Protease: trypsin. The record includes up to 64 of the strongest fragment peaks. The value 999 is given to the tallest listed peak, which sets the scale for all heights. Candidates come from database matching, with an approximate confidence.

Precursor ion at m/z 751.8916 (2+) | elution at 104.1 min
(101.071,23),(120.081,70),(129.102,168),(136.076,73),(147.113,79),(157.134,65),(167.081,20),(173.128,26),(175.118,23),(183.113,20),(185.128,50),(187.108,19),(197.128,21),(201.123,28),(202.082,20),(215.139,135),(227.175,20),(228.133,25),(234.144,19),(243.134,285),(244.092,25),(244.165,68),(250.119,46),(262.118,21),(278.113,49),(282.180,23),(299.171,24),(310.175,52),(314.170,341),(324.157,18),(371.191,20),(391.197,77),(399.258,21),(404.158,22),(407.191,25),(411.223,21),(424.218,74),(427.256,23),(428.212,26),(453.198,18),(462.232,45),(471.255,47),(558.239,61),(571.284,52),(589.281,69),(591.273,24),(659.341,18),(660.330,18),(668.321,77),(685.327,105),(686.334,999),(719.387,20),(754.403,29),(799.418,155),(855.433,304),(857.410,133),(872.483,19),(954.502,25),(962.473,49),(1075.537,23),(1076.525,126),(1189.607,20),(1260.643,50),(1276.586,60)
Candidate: IEAINYLPPEESK 0.99
Modifications: none; Mass error: +1.5 ppm; Share of listed intensity explained: 67%; Backbone bonds with an ion: 9 of 12; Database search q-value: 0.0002
Labelled peaks:
(101.071,23) = ?,(120.081,70) = ?,(129.102,168) = y1-18,(136.076,73) = immonium Y,(147.113,79) = y1,(157.134,65) = int. AI-28,(167.081,20) = ?,(173.128,26) = ?,(175.118,23) = ?,(183.113,20) = ?,(185.128,50) = int. AI,(187.108,19) = ?,(197.128,21) = ?,(201.123,28) = ?,(202.082,20) = ?,(215.139,135) = a2,(227.175,20) = ?,(228.133,25) = int. IN,(234.144,19) = y2,(243.134,285) = b2,(244.092,25) = ?,(244.165,68) = ?,(250.119,46) = int. NY-28,(262.118,21) = ?,(278.113,49) = int. NY,(282.180,23) = ?,(299.171,24) = int. AIN,(310.175,52) = ?,(314.170,341) = b3,(324.157,18) = int. PPE,(371.191,20) = ?,(391.197,77) = int. INY,(399.258,21) = a4,(404.158,22) = ?,(407.191,25) = ?,(411.223,21) = ?,(424.218,74) = ?,(427.256,23) = b4,(428.212,26) = int. EAIN,(453.198,18) = int. PPEE,(462.232,45) = int. AINY,(471.255,47) = int. YLPP,(558.239,61) = ?,(571.284,52) = ?,(589.281,69) = y5,(591.273,24) = ?,(659.341,18) = ?,(660.330,18) = ?,(668.321,77) = y6-18,(685.327,105) = ?,(686.334,999) = y6,(719.387,20) = ?,(754.403,29) = ?,(799.418,155) = y7,(855.433,304) = ?,(857.410,133) = ?,(872.483,19) = ?,(954.502,25) = ?,(962.473,49) = y8,(1075.537,23) = ?,(1076.525,126) = y9,(1189.607,20) = y10,(1260.643,50) = y11,(1276.586,60) = ?